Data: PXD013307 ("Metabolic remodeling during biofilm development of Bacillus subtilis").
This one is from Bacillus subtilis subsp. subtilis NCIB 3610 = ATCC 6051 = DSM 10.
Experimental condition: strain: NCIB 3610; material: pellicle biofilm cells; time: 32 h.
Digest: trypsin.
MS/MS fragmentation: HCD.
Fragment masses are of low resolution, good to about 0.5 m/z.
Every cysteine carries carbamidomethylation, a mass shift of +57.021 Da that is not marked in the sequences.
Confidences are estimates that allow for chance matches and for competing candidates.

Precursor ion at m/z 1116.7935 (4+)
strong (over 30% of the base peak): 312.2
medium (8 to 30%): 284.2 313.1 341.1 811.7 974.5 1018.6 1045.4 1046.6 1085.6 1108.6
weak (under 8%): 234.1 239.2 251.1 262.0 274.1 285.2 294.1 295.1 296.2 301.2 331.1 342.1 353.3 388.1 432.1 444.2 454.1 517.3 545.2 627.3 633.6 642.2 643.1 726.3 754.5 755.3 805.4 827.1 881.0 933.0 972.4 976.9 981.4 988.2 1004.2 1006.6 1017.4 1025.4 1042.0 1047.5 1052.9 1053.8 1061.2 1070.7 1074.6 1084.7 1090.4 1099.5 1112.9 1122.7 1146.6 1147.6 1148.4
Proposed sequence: GLICTPLSEEIADRLDLHPMVEHNTDSHHTAFTVSIDHR - 99%
Mass error: +1.4 ppm
Bond coverage: 9 of 38
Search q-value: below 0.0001
Organism: Bacillus subtilis
Stretches of unproven order: G1-I3, P6-H29, F32-T33, S35-D37, H38-R39
Fragment assignments:
284.2  b3
312.2  y2
444.2  b4
545.2  b5
627.3  y5
726.3  y6
974.5  y8
1045.4  y9
1146.6  y10